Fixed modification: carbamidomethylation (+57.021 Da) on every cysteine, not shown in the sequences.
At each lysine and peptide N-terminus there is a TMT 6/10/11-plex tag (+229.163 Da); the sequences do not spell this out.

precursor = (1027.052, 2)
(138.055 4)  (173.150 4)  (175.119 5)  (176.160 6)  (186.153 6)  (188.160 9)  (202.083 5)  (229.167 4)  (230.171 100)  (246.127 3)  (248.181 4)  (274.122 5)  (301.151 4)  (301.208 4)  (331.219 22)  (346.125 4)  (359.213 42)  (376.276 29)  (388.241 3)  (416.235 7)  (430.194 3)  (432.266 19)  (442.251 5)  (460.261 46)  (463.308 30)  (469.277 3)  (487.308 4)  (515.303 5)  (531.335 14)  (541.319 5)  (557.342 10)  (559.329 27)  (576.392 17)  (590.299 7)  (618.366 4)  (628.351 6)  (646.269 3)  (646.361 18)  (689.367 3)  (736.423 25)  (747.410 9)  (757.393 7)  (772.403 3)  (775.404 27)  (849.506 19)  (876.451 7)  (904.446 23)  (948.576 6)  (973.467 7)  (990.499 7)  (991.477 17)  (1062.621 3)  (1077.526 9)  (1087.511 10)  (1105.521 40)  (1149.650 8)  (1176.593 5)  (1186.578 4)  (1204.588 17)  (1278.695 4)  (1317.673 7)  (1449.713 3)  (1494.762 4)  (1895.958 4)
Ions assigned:
202.083	int(SN)
230.171	cleaved tag
246.127	int(LC-CO)
274.122	int(LC)
301.151	int(SNV)
331.219	a1
346.125	int(SEE)
359.213	b1
376.276	y1
430.194	int(ESNV)
432.266	a2
442.251	b2-H2O
460.261	b2
463.308	y2
531.335	a3
541.319	b3-H2O
559.329	b3
576.392	y3
618.366	a4
628.351	b4-H2O
646.361	b4
736.423	y4
747.410	a5
757.393	b5-H2O
775.404	b5
849.506	y5
876.451	a6
904.446	b6
948.576	y6
973.467	b7-H2O
991.477	b7
1062.621	y7
1077.526	a8
1087.511	b8-H2O
1105.521	b8
1149.650	y8
1176.593	a9
1186.578	b9-H2O
1204.588	b9
1278.695	y9
1317.673	b10
1494.762	y11
Proposed peptide: ETVSEESNVLCLSK
Est. probability: 0.99
Other possibilities: none in contention
Modified residues: only the fixed ones
Elemental formula: C81[13C]8H151N19[15N]2O31S
Share of listed intensity explained: 86%
Bond coverage: 13 of 13
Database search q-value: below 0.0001
Taxon: Mus musculus
Observed mass: 2052.089 Da
Order taken from the database: none

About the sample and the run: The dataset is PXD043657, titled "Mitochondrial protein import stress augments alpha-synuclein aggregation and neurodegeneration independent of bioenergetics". The sample derives from Mus musculus. Experimental condition: material: spinal cord, Triton X-100 insoluble fraction; extract: 0.5% Triton X-100 insoluble fraction. The enzyme used for digestion was trypsin. Mass spectrometer: Orbitrap Fusion Lumos.